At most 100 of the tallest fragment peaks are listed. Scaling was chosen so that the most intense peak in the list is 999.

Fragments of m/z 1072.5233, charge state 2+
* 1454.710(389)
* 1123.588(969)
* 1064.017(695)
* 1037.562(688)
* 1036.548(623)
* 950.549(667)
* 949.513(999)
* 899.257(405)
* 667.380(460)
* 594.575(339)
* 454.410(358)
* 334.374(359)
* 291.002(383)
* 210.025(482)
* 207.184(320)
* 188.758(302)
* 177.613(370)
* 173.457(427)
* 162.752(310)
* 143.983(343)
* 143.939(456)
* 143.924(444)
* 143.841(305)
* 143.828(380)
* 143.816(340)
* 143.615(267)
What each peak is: y6 = 667.380, y9 +PNA = 949.513, y10 +S = 1036.548, y11 +S = 1123.588, parent-NH3++ = 1064.017
Call: QISSSSTGC(cam)LSSPNATVQSPK(+8) [possible, 60%]
Precursor neutral mass: 2143.032 Da

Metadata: Sample origin: Homo sapiens. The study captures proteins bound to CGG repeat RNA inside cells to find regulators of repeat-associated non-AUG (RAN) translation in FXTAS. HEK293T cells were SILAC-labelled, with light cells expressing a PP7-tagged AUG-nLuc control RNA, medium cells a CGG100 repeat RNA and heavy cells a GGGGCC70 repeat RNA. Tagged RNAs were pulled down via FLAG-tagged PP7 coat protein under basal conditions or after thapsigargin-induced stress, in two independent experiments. Sample conditions: strain: HEK293T; material: cells; extract: FLAG pull-down of PP7-tagged RNA. Protein cleavage by trypsin. Peptides were fragmented with HCD and the spectra were recorded on Orbitrap Fusion.